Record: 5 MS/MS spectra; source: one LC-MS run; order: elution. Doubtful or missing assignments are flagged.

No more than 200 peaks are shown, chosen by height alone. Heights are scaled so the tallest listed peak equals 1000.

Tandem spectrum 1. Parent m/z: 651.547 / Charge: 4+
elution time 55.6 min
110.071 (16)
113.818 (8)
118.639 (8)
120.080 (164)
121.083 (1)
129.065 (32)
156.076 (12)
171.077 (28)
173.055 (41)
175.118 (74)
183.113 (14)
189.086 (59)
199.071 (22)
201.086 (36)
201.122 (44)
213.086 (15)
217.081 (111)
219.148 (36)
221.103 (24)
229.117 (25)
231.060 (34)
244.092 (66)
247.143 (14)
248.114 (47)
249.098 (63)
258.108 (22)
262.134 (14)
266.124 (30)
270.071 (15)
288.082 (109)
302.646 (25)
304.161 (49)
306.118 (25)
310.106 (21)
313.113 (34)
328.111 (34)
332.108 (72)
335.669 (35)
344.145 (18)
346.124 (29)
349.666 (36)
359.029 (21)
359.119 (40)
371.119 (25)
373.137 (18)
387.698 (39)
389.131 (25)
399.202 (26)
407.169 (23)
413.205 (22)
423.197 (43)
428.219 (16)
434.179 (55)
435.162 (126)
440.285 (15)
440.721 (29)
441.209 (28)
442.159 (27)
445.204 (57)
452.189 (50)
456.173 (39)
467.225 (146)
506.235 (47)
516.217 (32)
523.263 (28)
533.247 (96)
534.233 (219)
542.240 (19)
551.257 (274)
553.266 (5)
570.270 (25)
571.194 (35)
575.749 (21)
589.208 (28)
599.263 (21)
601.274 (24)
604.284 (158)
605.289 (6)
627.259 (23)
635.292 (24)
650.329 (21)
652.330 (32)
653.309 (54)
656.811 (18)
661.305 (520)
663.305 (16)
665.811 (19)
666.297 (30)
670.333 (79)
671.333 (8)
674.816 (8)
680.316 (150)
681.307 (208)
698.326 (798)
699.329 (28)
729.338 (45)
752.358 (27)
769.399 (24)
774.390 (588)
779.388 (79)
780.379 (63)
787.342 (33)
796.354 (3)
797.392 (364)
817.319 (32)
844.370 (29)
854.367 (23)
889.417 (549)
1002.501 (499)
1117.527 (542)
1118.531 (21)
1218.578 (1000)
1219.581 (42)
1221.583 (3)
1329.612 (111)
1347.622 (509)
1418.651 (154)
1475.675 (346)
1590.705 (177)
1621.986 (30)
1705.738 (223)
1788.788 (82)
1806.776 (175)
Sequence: QHGEVFVTDDGAETDLDLGHYER
Assignment confidence: 0.99
Backbone bonds with an ion: 20 of 22
Source protein: CTP synthase (pyrG, P65923)
Protein positions: 55-77
Peptide ends: one end was not made by the enzyme
Interpreted peaks: immonium H at 110.071, immonium F at 120.080, immonium F iso1 at 121.083, internal-GA at 129.065, internal-DG at 173.055, y1 at 175.118, internal-VT-H2O at 183.113, internal-TD-CO at 189.086, internal-TD-H2O at 199.071, internal-AE at 201.086, internal-VT at 201.122, internal-TD at 217.081, internal-VF-CO at 219.148, internal-EV at 229.117, internal-DD at 231.060, internal-DGA at 244.092, internal-VF at 247.143, b2-H2O at 248.114, b2-NH3 at 249.098, internal-GAE at 258.108, b2 at 266.124, internal-DDG at 288.082, y4 2+ at 302.646, y2 at 304.161, b3-NH3 at 306.118, internal-ETD-H2O at 328.111, internal-TDD at 332.108, internal-DLD at 344.145, internal-ETD at 346.124, b6 2+ at 349.666, internal-DDGA at 359.119, internal-DGAE at 373.137, y6 2+ at 387.698, internal-TDDG at 389.131, b7 2+ at 399.202, internal-HGEV at 423.197, b4-H2O at 434.179, b4-NH3 at 435.162, b8-H2O 2+ at 440.721, b8-NH3 2+ at 441.209, b4 at 452.189, y3 at 467.225, a5 at 523.263, b5-H2O at 533.247, b5-NH3 at 534.233, b5 at 551.257, y10-NH3 2+ at 601.274, y4 at 604.284, y4 iso1 at 605.289, y5 at 661.305, a6 at 670.333, a6 iso1 at 671.333, b6-H2O at 680.316, b6 at 698.326, b6 iso1 at 699.329, y13-H2O 2+ at 729.338, a7 at 769.399, y6 at 774.390, b7-H2O at 779.388, y14-NH3 2+ at 787.342, b7 at 797.392, y15-H2O 2+ at 844.370, y7 at 889.417, y8 at 1002.501, y9 at 1117.527, y9 iso1 at 1118.531, y10 at 1218.578, y10 iso1 at 1219.581, y11-H2O at 1329.612, y11 at 1347.622, y12 at 1418.651, y13 at 1475.675, y14 at 1590.705, y15 at 1705.738, y16 at 1806.776

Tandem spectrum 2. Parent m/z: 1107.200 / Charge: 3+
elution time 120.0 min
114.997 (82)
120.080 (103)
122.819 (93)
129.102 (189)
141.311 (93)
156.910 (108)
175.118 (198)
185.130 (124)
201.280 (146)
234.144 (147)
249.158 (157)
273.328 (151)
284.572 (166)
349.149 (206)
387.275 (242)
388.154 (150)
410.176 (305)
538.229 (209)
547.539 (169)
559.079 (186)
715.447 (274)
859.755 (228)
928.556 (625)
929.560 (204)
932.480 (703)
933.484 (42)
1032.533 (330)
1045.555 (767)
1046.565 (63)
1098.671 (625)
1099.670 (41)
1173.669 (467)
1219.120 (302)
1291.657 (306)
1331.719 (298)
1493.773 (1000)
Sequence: M[Oxidation]YVQLSNTPEEFSGNIYGQIQDLNQSLSK
Assignment confidence: 0.60
Other contenders: another sequence or form (prob. 0.40)
Interpreted peaks: immonium F at 120.080, y1-H2O at 129.102, y2 at 234.144, internal-YGQ at 349.149, b3 at 410.176, b4 at 538.229, y9 at 1032.533, y13 at 1493.773

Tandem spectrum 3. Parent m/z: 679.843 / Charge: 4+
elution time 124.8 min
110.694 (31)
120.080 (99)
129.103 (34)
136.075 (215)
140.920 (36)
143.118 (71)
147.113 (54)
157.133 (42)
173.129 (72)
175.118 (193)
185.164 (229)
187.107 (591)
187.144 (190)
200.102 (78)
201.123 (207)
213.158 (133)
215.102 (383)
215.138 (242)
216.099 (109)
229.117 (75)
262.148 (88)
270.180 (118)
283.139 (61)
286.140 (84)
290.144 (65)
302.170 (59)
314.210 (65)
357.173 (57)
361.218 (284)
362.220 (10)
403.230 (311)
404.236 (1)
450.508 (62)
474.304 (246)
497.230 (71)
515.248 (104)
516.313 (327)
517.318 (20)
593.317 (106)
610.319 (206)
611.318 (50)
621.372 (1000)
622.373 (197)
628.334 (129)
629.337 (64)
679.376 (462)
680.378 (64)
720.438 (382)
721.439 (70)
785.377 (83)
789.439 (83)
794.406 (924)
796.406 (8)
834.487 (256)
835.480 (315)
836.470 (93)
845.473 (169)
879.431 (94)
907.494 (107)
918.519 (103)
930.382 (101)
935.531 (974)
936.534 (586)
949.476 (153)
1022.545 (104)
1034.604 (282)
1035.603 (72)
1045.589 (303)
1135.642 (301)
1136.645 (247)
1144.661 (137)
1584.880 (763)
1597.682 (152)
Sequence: IVGISDAYGALHDPN[Deamidated]GLDIDYLLDR
Assignment confidence: 0.90
Backbone bonds with an ion: 9 of 24
Source protein: NAD-specific glutamate dehydrogenase (gluD, Q99VD0)
Protein positions: 237-261
Interpreted peaks: immonium Y at 136.075, y1 at 175.118, a2 at 185.164, b2 at 213.158, b3 at 270.180, internal-N[Deamidated]GL at 286.140, y2 at 290.144, y3 at 403.230, y3 iso1 at 404.236, y4 at 516.313, y4 iso1 at 517.318, y6 at 794.406, y7 at 907.494, y17 2+ at 949.476

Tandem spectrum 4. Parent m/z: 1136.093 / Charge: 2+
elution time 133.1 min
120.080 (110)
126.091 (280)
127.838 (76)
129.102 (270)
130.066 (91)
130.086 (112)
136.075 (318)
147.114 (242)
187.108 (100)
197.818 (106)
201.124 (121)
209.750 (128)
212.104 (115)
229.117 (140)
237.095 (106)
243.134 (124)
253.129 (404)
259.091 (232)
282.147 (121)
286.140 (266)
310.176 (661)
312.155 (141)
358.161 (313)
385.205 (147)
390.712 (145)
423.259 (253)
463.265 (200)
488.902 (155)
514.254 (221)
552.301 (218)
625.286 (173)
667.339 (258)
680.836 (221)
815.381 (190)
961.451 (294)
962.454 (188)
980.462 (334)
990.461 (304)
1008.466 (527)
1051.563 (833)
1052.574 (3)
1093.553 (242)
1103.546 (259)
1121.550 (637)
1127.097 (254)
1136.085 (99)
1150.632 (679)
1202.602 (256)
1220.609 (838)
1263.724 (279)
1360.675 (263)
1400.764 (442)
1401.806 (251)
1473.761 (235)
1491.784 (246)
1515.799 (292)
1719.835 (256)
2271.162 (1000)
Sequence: EEVK[Acetyl]DIDHIVGTLLDELYK
Assignment confidence: 0.90
Backbone bonds with an ion: 13 of 18
Interpreted peaks: immonium K(ac)-NH3 at 126.091, y1-H2O at 129.102, y1-NH3 at 130.086, immonium Y at 136.075, y1 at 147.114, internal-EV-CO at 201.124, internal-EV at 229.117, internal-EL at 243.134, b2 at 259.091, internal-K[Acetyl]D at 286.140, y2 at 310.176, b3 at 358.161, internal-VK[Acetyl]D at 385.205, y3 at 423.259, internal-EVK[Acetyl]D at 514.254, y4 at 552.301, b5-H2O at 625.286, y5 at 667.339, b12-H2O 2+ at 680.836, a8 at 980.462, b8-H2O at 990.461, b8 at 1008.466, y9 at 1051.563, y9 iso1 at 1052.574, a9 at 1093.553, b9-H2O at 1103.546, b9 at 1121.550, prec-H2O 2+ at 1127.097, prec 2+ at 1136.085, y10 at 1150.632, b10-H2O at 1202.602, b10 at 1220.609, y11 at 1263.724, b12-H2O at 1360.675, y12 at 1400.764, b13-H2O at 1473.761, b13 at 1491.784, y13 at 1515.799, prec at 2271.162

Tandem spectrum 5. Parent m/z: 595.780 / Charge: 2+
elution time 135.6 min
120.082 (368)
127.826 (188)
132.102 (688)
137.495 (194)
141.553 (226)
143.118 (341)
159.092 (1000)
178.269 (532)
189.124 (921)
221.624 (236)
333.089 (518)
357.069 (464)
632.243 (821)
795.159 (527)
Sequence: DC[Carbamidomethyl]GDLALWAGL
Assignment confidence: 0.65
Other contenders: another sequence or form (prob. 0.35)
Interpreted peaks: y1 at 132.102, immonium W at 159.092, y2 at 189.124, b3 at 333.089, b6 at 632.243

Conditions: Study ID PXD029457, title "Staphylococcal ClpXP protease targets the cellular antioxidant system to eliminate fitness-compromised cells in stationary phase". Species sampled: Staphylococcus aureus. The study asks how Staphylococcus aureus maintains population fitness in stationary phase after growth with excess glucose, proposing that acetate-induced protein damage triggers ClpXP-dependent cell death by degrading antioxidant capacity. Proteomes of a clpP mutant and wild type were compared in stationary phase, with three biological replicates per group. Protein digestion was performed with trypsin. What were the spectra measured on? Orbitrap Fusion Lumos.